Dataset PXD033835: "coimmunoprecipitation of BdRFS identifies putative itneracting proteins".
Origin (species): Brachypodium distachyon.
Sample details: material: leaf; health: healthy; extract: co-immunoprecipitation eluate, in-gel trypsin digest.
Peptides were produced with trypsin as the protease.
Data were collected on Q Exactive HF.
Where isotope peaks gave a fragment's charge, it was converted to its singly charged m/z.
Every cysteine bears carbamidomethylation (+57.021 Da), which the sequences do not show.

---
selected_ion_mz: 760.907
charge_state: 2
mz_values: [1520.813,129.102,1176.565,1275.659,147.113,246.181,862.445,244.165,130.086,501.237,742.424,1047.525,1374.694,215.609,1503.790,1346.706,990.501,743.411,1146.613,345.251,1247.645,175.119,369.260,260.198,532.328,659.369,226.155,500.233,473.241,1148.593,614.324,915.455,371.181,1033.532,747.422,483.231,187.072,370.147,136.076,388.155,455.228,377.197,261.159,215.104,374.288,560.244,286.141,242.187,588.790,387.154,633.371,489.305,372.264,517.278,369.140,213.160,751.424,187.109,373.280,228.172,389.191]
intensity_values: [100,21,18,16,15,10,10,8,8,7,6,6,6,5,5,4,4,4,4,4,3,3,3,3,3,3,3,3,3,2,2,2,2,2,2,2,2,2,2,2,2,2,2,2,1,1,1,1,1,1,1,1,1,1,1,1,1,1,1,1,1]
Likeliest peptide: RLVYTNDQGEVVK
Estimated confidence: 0.99
PTMs: none
Calculated monoisotopic mass: 1519.7995 Da
Bond coverage: 10 of 12
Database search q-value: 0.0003
Protein's organism: Brachypodium distachyon
Neutral mass: 1519.799 Da
Order not shown by the fragments: R1-V3
Fragment annotation: y1 147.113, y2 246.181, y3 345.251, y6 659.369, b3 369.260, b4 532.328, b5 633.371, b6 747.422, b7 862.445, b8 990.501, b9 1047.525, b10 1176.565, b10^2 588.790, b12 1374.694, y1-18 129.102, y1-17 130.086, y2-18 228.172, y12-18 1346.706, precursor 1520.813, int GEV 286.141, immonium Y 136.076